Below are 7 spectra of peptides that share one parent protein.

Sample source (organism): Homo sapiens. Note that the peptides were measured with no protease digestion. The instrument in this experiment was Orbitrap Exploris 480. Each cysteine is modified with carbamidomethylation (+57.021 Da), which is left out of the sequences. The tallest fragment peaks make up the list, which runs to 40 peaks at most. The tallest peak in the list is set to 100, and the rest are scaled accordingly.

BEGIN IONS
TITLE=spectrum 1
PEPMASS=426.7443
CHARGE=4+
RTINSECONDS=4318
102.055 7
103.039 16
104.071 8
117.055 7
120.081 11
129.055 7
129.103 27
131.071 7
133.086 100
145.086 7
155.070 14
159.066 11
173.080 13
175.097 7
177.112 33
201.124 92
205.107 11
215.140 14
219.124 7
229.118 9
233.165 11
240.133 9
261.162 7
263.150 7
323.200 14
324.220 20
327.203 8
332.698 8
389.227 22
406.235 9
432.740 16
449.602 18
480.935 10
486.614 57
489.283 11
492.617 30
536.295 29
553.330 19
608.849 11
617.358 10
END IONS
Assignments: 389.23 is y3 +SQR-[-0.9840]; 536.30 is y4 +F; 332.70 is y5 2+ +K; 432.74 is y7 2+ +AE; 489.28 is y8 2+ +I; 553.33 is y9 2+ +K; 617.36 is y10 2+ +Q; 449.60 is y11 3+ +L; 492.62 is y12 3+ +E; 229.12 is b2 +DL; 608.85 is y10-NH3 2+; 201.12 is a2; 102.06 is E immonium; 120.08 is F immonium
Best hit: DLELQKIAEKFSQR-[-0.9840] (confidence 0.99)

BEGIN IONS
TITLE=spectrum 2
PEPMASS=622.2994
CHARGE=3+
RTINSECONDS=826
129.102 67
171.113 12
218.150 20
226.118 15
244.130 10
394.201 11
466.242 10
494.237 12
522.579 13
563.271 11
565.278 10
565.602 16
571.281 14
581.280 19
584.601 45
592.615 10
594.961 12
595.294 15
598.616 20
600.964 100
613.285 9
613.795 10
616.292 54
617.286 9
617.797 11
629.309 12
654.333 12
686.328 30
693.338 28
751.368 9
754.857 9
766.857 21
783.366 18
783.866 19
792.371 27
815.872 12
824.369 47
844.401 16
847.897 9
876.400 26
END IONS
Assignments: 218.15 is y2 +KA; 617.80 is y10 2+; 686.33 is y11 2+ +H; 754.86 is y12 2+ +H; 783.37 is y13 2+ +G; 522.58 is y13 3+; 847.90 is y14 2+ +E; 876.40 is y15 2+ +G; 584.60 is y15 3+; 171.11 is b2 +LG; 494.24 is b5 +EGH; 394.20 is b7 2+ +HR; 629.31 is b11 2+; 693.34 is b12 2+ +Q; 766.86 is b13 2+ +M[+15.9949]; 824.37 is b14 2+ +D; 751.37 is y13-CH4SO 2+; 844.40 is y15-CH4SO 2+; 613.29 is b6-H2O; 466.24 is a5; 600.96 is p-CH4SO 3+; 616.29 is p-H2O 3+; 244.13 is int. DK; 783.87 is y13 2+ iso1
Best hit: LGEGHHRVQENQM[+15.9949]DKA (confidence 0.99)

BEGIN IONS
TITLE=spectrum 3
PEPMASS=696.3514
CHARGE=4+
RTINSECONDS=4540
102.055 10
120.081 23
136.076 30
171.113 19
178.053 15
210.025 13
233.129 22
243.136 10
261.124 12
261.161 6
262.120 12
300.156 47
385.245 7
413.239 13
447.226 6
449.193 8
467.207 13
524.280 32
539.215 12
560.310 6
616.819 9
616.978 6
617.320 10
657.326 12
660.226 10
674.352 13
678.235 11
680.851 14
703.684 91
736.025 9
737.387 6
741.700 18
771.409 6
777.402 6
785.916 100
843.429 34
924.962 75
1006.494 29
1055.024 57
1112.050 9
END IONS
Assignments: 616.82 is y9 2+; 680.85 is y10 2+ +Q; 737.39 is y11 2+ +L; 785.92 is y12 2+ +P; 524.28 is y12 3+; 843.43 is y13 2+ +D; 924.96 is y14 2+ +Y; 616.98 is y14 3+; 1006.49 is y15 2+ +Y; 1055.02 is y16 2+ +P; 703.68 is y16 3+; 1112.05 is y17 2+ +N; 741.70 is y17 3+; 171.11 is b2 +LG; 300.16 is b3 +E; 413.24 is b4 +L; 560.31 is b5 +F; 674.35 is b6 +N; 771.41 is b7 +P; 777.40 is y12-NH3 2+; 657.33 is b6-NH3; 385.25 is a4; 233.13 is int. PY-CO; 243.14 is int. EL; 261.12 is int. PY; 261.16 is int. LF; 262.12 is int. FN; 447.23 is int. GELF; 539.22 is int. PYYD; 102.06 is E immonium; 120.08 is F immonium; 136.08 is Y immonium; 617.32 is y9 2+ iso1
Best hit: LGELFNPYYDPLQWKSSHFERR (confidence 0.99)

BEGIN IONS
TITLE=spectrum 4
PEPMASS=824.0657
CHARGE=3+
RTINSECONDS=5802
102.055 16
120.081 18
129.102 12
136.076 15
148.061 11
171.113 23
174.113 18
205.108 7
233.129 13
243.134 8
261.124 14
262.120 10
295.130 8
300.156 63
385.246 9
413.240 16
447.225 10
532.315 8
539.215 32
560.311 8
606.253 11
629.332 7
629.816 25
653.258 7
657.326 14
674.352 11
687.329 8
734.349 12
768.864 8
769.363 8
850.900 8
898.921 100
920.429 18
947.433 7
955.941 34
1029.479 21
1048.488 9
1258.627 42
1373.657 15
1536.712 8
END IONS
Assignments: 148.06 is y1 +E; 295.13 is y2 +F; 606.25 is y5 +SSH; 734.35 is y6 +K; 920.43 is y7 +W; 1048.49 is y8 +Q; 1258.63 is y10 +PL; 629.82 is y10 2+; 1373.66 is y11 +D; 687.33 is y11 2+; 1536.71 is y12 +Y; 768.86 is y12 2+; 898.92 is y14 2+ +PY; 955.94 is y15 2+ +N; 1029.48 is y16 2+ +F; 171.11 is b2 +LG; 300.16 is b3 +E; 413.24 is b4 +L; 560.31 is b5 +F; 674.35 is b6 +N; 947.43 is y15-NH3 2+; 657.33 is b6-NH3; 385.25 is a4; 532.32 is a5; 233.13 is int. PY-CO; 243.13 is int. EL; 261.12 is int. PY; 262.12 is int. FN; 447.23 is int. GELF; 539.22 is int. PYYD; 102.06 is E immonium; 120.08 is F immonium; 136.08 is Y immonium; 769.36 is y12 2+ iso1
Best hit: LGELFNPYYDPLQWKSSHFE (confidence 0.99)

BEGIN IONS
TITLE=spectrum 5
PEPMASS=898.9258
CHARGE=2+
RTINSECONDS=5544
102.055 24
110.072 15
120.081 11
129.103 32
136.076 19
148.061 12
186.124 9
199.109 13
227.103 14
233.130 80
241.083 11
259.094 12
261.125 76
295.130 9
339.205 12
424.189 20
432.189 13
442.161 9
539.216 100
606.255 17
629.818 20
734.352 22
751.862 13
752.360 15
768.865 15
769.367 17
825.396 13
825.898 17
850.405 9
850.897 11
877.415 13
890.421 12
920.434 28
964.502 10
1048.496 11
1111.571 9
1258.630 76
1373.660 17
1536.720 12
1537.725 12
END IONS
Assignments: 148.06 is y1 +E; 295.13 is y2 +F; 432.19 is y3 +H; 606.26 is y5 +SS; 734.35 is y6 +K; 920.43 is y7 +W; 1048.50 is y8 +Q; 1258.63 is y10 +PL; 629.82 is y10 2+; 1373.66 is y11 +D; 1536.72 is y12 +Y; 768.87 is y12 2+; 850.41 is y13 2+ +Y; 261.13 is b2 +PY; 424.19 is b3 +Y; 539.22 is b4 +D; 877.42 is b7 +PLQ; 751.86 is b12 2+; 825.40 is b13 2+ +F; 233.13 is a2; 339.21 is int. PLQ; 442.16 is int. YYD; 102.06 is E immonium; 110.07 is H immonium; 120.08 is F immonium; 136.08 is Y immonium; 752.36 is b12 2+ iso1; 769.37 is y12 2+ iso1; 825.90 is b13 2+ iso1; 1537.73 is y12 iso1
Best hit: PYYDPLQWKSSHFE (confidence 0.99)

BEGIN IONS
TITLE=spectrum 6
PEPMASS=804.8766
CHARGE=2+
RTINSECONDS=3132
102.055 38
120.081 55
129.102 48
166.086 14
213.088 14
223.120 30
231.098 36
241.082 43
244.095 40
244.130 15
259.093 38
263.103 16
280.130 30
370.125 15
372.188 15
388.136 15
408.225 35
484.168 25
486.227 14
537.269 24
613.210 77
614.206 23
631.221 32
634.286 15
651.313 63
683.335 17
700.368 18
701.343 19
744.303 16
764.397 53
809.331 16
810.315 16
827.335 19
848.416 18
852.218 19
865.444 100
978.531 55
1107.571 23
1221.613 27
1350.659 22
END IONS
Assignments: 166.09 is y1 +F; 280.13 is y2 +N; 408.23 is y3 +K; 537.27 is y4 +E; 651.31 is y5 +N; 764.40 is y6 +L; 865.44 is y7 +T; 978.53 is y8 +L; 1107.57 is y9 +E; 1221.61 is y10 +N; 1350.66 is y11 +E; 259.09 is b2 +EE; 388.14 is b3 +E; 631.22 is b5 +NE; 744.30 is b6 +L; 263.10 is y2-NH3; 634.29 is y5-NH3; 848.42 is y7-NH3; 241.08 is b2-H2O; 370.13 is b3-H2O; 484.17 is b4-H2O; 613.21 is b5-H2O; 102.06 is a1; 231.10 is a2; 244.10 is int. EN; 372.19 is int. NEK; 120.08 is F immonium
Best hit: EEENELTLNEKNF (confidence 0.99)

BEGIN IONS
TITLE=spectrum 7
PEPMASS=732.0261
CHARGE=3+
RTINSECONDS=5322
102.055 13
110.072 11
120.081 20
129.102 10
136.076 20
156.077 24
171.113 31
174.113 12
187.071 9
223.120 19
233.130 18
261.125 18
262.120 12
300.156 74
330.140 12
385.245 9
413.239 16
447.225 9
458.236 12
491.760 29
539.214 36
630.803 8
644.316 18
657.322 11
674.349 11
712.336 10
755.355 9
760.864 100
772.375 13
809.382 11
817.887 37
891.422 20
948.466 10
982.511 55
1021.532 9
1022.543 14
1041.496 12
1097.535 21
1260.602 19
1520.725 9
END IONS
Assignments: 156.08 is y1 +H; 330.14 is y3 +SS; 458.24 is y4 +K; 644.32 is y5 +W; 772.38 is y6 +Q; 982.51 is y8 +PL; 491.76 is y8 2+; 1260.60 is y10 +YD; 630.80 is y10 2+; 712.34 is y11 2+ +Y; 1520.73 is y12 +P; 760.86 is y12 2+; 817.89 is y13 2+ +N; 891.42 is y14 2+ +F; 171.11 is b2 +LG; 300.16 is b3 +E; 413.24 is b4 +L; 674.35 is b6 +FN; 1097.54 is b9 +PYY; 755.36 is y6-NH3; 657.32 is b6-NH3; 385.25 is a4; 187.07 is int. GE; 233.13 is int. PY-CO; 261.13 is int. PY; 262.12 is int. FN; 447.23 is int. GELF; 539.21 is int. PYYD; 102.06 is E immonium; 110.07 is H immonium; 120.08 is F immonium; 136.08 is Y immonium
Best hit: LGELFNPYYDPLQWKSSH (confidence 0.99)

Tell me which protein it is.
Secretogranin-1 (CHGB, P05060).

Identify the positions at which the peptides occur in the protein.
LGEGHHRVQENQMDKA (441-456), LGELFNPYYDPLQWKSSH (518-535), LGELFNPYYDPLQWKSSHFE (518-537), LGELFNPYYDPLQWKSSHFERR (518-539), PYYDPLQWKSSHFE (524-537), EEENELTLNEKNF (550-562), DLELQKIAEKFSQR (663-676).

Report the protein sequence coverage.
The protein has 677 residues and they cover 65 of them (10%).